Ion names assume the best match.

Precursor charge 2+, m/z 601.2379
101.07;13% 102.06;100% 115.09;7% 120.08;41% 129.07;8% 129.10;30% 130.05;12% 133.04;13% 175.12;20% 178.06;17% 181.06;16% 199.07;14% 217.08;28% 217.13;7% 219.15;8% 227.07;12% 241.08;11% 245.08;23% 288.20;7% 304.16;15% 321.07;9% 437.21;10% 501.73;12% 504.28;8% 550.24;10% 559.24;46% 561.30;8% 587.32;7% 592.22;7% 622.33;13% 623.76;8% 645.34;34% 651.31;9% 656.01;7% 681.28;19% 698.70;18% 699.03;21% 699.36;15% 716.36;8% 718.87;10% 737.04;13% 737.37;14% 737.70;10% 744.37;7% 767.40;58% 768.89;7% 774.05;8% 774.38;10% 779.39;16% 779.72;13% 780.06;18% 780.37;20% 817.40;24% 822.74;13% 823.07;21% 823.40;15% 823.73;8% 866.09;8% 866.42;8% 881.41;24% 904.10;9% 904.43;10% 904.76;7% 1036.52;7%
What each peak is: 102.06 immonium E, 133.04 a1, 175.12 y1, 288.20 y2, 321.07 b2, 504.28 y4, 587.32 y5-CH4SO, 651.31 y5, 716.36 y6-CH4SO, 817.40 y7-CH4SO, 881.41 y7
Interpretation: C[Carbamidomethyl]C[Carbamidomethyl]TEM[Oxidation]SELR (confidence 80%)
Precursor neutral mass: 1200.461 Da

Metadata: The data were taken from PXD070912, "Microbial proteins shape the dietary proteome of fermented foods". Protein cleavage by trypsin. Tandem mass spectra were obtained on Orbitrap Exploris 480 by means of HCD fragmentation.